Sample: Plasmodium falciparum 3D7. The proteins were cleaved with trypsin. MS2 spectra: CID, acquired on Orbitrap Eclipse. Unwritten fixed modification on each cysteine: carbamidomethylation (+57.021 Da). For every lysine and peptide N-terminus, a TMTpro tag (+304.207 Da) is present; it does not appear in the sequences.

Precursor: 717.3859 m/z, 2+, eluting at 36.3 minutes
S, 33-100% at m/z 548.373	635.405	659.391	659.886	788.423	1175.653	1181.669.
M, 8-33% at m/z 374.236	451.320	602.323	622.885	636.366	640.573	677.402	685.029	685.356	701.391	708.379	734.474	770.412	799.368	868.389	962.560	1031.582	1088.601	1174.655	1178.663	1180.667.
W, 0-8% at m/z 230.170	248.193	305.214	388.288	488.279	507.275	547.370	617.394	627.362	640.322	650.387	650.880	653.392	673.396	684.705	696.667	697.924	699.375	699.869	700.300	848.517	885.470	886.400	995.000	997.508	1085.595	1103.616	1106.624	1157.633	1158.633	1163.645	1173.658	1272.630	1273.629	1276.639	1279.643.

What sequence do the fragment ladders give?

At charge 2+, a precursor m/z of 717.3859 gives a neutral mass of 1432.757 Da.

y ions in order from the C-terminus, measured from water plus a proton (19.018):
y1 451.320: +432.302 = K(+304.21)
y2 548.373: +97.053 = P
y3 635.405: +87.032 = S
y4 734.474: +99.069 = V
y5 848.517: +114.043 = N
y6 962.560: +114.043 = N
Whole peptide (MH+) minus the last y ion: 471.20 = S(+79.97) with the terminal +304.21

b-ion ladder, read starting at the N-terminus, from a single proton (1.007):
b(n) 700.300: +699.293 = a gap that this step does not resolve
b(n) 799.368: +99.068 = V
b(n) 886.400: +87.032 = S
The whole peptide (MH+ - H2O) lies 529.35 above the last b ion, matching tentatively K(+304.21) + P, order unknown

The spectrum is assigned to S(+79.97)NNVSPK, calculated mass 1432.757 Da.

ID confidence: 99%
Fragment assignments: y1 (451.320) | y2 (548.373) | y3 (635.405) | y4 (734.474) | y5 (848.517) | y6 (962.560) | b3 (700.300) | b4 (799.368) | b5 (886.400) | y3-H2O (617.394) | b2-H3PO4 (488.279) | b3-H3PO4 (602.323) | b4-H3PO4 (701.391) | b5-H3PO4 (788.423) | b5-H2O (868.389) | b6-H3PO4 (885.470) | prec-H2O++ (708.379) | intact tag (305.214)